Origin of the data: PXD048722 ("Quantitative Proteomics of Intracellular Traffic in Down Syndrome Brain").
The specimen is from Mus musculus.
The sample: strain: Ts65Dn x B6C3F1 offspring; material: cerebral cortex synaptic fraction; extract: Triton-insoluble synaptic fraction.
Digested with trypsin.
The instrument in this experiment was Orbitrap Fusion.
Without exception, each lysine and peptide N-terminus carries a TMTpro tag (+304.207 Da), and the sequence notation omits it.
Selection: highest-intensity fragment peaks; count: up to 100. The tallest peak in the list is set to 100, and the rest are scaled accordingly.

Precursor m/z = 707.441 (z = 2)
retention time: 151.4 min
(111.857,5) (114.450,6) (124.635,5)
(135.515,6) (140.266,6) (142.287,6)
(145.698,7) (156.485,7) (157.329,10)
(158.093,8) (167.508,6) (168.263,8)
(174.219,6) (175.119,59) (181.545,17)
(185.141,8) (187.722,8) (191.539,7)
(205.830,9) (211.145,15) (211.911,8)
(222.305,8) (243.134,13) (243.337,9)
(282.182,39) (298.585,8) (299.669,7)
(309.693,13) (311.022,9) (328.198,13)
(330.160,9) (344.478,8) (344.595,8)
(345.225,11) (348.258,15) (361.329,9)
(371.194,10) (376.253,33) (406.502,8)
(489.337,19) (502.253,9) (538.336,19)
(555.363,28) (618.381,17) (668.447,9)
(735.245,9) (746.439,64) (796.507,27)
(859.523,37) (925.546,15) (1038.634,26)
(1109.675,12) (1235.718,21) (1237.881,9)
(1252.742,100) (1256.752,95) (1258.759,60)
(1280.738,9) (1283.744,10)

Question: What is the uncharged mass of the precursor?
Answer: From (m/z − 1.00728) × 2 we get 1412.867 Da.

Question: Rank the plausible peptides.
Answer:
1) ALEQLPLAVR [99%]

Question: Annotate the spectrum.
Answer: 158.093 y1-NH3+; 175.119 y1+; 282.182 PLA internal; 328.198 y3-NH3+; 345.225 y3+; 348.258 a1+; 371.194 LEQ internal; 376.253 b1+; 489.337 b2+; 538.336 y5-NH3+; 555.363 y5+; 618.381 b3+; 668.447 y6+; 746.439 b4+; 796.507 y7+; 859.523 b5+; 925.546 y8+; 1038.634 y9+

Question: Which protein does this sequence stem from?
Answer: Cell death regulator Aven (Aven, Q9D9K3), residues 174 to 183.